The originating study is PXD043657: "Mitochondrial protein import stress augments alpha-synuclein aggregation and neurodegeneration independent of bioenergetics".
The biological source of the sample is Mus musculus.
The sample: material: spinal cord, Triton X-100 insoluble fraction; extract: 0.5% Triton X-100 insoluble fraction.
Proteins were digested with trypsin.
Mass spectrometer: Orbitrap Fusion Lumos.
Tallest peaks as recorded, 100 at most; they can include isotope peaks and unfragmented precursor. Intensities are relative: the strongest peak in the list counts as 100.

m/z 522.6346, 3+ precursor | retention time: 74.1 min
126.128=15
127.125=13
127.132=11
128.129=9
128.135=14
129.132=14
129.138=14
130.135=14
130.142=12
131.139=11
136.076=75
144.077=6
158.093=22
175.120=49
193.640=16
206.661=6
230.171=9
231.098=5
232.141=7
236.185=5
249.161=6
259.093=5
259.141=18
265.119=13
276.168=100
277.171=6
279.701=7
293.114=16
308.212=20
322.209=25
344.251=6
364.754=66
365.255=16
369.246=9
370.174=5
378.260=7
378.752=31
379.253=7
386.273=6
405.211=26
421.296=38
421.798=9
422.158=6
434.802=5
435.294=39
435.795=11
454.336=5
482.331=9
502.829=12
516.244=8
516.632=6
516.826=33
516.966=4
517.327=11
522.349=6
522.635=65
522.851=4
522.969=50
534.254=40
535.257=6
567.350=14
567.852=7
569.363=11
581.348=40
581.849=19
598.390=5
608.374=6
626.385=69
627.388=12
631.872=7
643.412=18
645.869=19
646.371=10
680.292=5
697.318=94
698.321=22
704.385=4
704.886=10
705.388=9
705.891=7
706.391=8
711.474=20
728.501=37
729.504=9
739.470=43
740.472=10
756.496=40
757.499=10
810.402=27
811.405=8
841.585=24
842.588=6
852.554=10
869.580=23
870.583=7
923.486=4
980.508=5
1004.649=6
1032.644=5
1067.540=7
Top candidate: (tmt)-RISGLIYEETR - confident, 99%
Modifications: a TMT 6/10/11-plex tag on the N-terminus | Molecular formula: C66[13C]4H117N18[15N]O21 | Monoisotopic mass: 1564.8776 Da | Precursor error: +2.8 ppm | Intensity explained: 81% | Bonds covered: 10 of 10 | Measured neutral mass: 1564.882 Da | Order taken from the database: none
Annotated peaks:
175.12,y1
276.17,y2
405.21,y3
534.25,y4
697.32,y5
810.40,y6
923.49,y7
980.51,y8
1067.54,y9
386.27,b1
193.64,b1^2
643.41,b4
322.21,b4^2
756.50,b5
378.75,b5^2
869.58,b6
435.29,b6^2
1032.64,b7
516.83,b7^2
581.35,b8^2
645.87,b9^2
158.09,y1-NH3
259.14,y2-NH3
516.24,y4-H2O
680.29,y5-NH3
482.33,b2-NH3
569.36,b3-NH3
626.39,b4-NH3
739.47,b5-NH3
852.55,b6-NH3
728.50,a5
841.59,a6
1004.65,a7
516.63,prec-H2O^3
522.64,prec^3
231.10,ET internal
259.09,EE internal
265.12,YE-CO internal
293.11,YE internal
422.16,YEE internal
136.08,imm(Y)
230.17,tag ion
126.13,reporter ion
127.13,reporter ion
127.13,reporter ion
128.13,reporter ion
128.14,reporter ion
129.13,reporter ion
129.14,reporter ion
130.14,reporter ion
130.14,reporter ion
131.14,reporter ion
277.17,y2 iso1
379.25,b5^2 iso1
435.80,b6^2 iso1
516.97,prec-H2O^3 iso1
517.33,b7^2 iso1
522.97,prec^3 iso1
535.26,y4 iso1
581.85,b8^2 iso1
627.39,b4-NH3 iso1
646.37,b9^2 iso1
698.32,y5 iso1
729.50,a5 iso1
740.47,b5-NH3 iso1
757.50,b5 iso1
811.41,y6 iso1
842.59,a6 iso1
870.58,b6 iso1